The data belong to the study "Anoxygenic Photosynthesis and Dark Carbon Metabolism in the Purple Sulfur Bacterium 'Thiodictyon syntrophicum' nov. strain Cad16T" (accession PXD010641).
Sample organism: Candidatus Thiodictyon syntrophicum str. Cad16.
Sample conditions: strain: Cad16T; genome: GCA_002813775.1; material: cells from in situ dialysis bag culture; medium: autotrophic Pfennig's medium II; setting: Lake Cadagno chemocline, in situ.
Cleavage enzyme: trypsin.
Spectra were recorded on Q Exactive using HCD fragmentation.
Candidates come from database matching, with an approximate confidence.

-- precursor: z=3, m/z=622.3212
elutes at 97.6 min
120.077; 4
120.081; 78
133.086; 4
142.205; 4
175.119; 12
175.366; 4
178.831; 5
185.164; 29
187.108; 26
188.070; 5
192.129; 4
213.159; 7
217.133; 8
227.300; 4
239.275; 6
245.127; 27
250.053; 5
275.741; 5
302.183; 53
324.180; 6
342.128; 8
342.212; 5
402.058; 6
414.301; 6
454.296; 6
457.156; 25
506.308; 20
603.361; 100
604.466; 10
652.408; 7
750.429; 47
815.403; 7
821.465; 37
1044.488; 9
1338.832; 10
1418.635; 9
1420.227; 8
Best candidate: LVFDPEDDLAFPFLAR
Probability: 90%
Theoretical neutral mass: 1863.9407 Da
Mass error: +0.6 ppm
Bond coverage: 6 of 15
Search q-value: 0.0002
Neutral mass: 1863.942 Da
What each peak is:
- imm F, 120.081
- y1, 175.119
- a2, 185.164
- b2, 213.159
- int FP-28, 217.133
- int FP, 245.127
- y5^2+, 302.183
- int DPE, 342.128
- int DPED, 457.156
- y4, 506.308
- y5, 603.361
- y6, 750.429
- y7, 821.465
- b9, 1044.488